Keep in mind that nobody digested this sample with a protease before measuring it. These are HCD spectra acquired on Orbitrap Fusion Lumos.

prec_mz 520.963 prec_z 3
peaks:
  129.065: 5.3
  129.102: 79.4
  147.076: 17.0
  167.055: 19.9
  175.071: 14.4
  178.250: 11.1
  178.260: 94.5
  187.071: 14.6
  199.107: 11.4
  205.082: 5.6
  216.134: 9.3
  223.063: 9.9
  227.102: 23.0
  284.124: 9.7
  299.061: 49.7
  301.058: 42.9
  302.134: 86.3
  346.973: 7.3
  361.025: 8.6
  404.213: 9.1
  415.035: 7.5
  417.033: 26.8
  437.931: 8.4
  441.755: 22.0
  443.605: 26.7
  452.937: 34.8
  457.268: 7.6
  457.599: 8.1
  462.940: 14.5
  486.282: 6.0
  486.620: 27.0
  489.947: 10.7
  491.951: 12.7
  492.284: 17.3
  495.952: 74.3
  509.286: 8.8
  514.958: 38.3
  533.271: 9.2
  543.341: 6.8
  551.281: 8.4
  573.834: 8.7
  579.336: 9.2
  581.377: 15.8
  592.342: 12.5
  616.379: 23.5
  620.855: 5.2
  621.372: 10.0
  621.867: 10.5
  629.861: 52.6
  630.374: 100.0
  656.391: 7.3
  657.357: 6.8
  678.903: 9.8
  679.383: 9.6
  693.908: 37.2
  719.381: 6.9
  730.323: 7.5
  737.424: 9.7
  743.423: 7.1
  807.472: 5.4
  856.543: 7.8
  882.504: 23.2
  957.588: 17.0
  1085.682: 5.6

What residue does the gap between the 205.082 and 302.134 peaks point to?
The gap amounts to 97.052; the matching residue is proline (P) at residue mass 97.053.

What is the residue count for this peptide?
Peptide length = 14 residues.

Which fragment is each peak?
- y2, 205.082
- y3, 302.134
- y6, 657.357
- y8, 882.504
- y8++, 441.755
- y10++, 579.336
- y11++, 629.861
- y12++, 693.908
- y12+++, 462.940
- y13++, 737.424
- y13+++, 491.951
- b2, 175.071
- b4, 404.213
- b5, 551.281
- b6, 679.383
- b10++, 573.834
- b11++, 630.374
- b12++, 678.903
- b13++, 743.423
- y2-H2O, 187.071
- y3-H2O, 284.124
- y11-H2O++, 620.855
- b5-H2O, 533.271
- b11-H2O++, 621.372
- b11-NH3++, 621.867
- a2, 147.076
- precursor-H2O+++, 514.958
- internal PE-CO, 199.107
- internal SK, 216.134
- internal PE, 227.102
- internal PKKNI, 581.377
- y13+++ isotope, 492.284

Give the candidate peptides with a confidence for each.
SSKTFKPKKNIPEG
Match probability: 0.99